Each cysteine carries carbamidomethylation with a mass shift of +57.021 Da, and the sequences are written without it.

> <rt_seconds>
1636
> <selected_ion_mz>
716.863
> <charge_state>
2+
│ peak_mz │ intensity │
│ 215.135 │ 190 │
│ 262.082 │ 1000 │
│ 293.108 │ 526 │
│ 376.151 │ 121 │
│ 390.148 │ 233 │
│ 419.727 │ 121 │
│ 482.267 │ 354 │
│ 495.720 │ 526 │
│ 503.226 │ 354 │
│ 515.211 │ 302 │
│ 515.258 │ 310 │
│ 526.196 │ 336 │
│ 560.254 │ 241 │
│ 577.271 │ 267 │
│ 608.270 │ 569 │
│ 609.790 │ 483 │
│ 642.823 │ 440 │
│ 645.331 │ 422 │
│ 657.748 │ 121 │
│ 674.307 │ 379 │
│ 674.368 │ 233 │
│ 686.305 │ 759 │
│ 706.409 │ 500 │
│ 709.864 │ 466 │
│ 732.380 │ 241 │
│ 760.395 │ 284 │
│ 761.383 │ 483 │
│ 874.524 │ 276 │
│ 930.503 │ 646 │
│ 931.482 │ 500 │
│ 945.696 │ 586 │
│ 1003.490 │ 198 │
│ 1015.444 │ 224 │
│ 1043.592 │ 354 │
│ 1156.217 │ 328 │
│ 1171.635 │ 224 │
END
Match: NM(ox)QLGLSQDAIAR
Posterior probability: 0.90
Alternative assignments: none
Modified residues: oxidation on M2 | Formula: C58H101N19O21S | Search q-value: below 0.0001 | Taxon: Brucella abortus | Order taken from the database: N1-M2, S7-R13
Peak identities: {"760.395": "y(7)", "930.503": "y(9) +GL", "1043.592": "y(10) +L", "1171.635": "y(11) +Q", "262.082": "b(2) +NM(ox)", "390.148": "b(3) +Q", "503.226": "b(4) +L", "560.254": "b(5) +G"}

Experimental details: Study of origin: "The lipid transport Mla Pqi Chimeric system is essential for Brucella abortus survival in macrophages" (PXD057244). The sample was sourced from Brucella abortus. The protein sample was treated with trypsin for digestion. The measurements were made on timsTOF Pro.